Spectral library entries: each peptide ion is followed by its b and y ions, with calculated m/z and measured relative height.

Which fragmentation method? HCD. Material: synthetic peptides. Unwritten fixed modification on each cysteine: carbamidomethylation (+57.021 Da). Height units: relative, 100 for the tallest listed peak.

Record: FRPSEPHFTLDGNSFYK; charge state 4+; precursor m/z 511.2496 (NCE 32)
147.113 34.01 <y1+>
272.642 6.00 <y4++>
304.177 12.00 <b2+>
309.156 5.00 <b5++>
310.176 66.99 <y2+>
357.682 1.00 <b6++>
367.182 1.00 <b9+++>
426.212 68.02 <b7++>
457.245 23.00 <y3+>
488.262 5.00 <b4+>
499.746 41.99 <b8++>
500.241 27.00 <b13+++>
529.251 4.00 <b14+++>
544.277 37.99 <y4+>
550.270 100.00 <b9++>
606.812 17.00 <b10++>
617.304 47.00 <b5+>
658.320 7.00 <y5+>
664.325 34.01 <b11++>
664.817 23.00 <y11++>
692.836 25.00 <b12++>
714.357 9.00 <b6+>
715.341 14.00 <y6+>
749.857 7.00 <b13++>
793.373 2.00 <b14++>
830.368 7.00 <y7+>
851.416 13.00 <b7+>
998.484 3.00 <b8+>

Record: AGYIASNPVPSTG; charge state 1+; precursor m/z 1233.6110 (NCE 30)
292.129 21.00 <b3+>
361.172 100.00 <y4+>
405.213 9.00 <b4+>
476.250 12.00 <b5+>
557.293 22.00 <y6+>
563.282 16.00 <b6+>
677.325 16.00 <b7+>
774.378 16.00 <b8+>
873.446 18.99 <b9+>

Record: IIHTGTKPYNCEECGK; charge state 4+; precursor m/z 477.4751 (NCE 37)
147.113 29.00 <y1+>
204.134 75.00 <y2+>
227.175 5.00 <b2+>
251.154 89.99 <b7+++>
364.165 100.00 <y3+>
364.234 41.99 <b3+>
465.282 8.00 <b4+>
493.208 73.00 <y4+>
506.285 18.99 <b9++>
560.908 6.00 <y14+++>
622.250 38.99 <y5+>
623.351 18.01 <b6+>
642.771 8.00 <y10++>
751.446 7.00 <b7+>
772.329 16.00 <y13++>
782.281 31.01 <y6+>
896.324 15.00 <y7+>
1156.440 39.99 <y9+>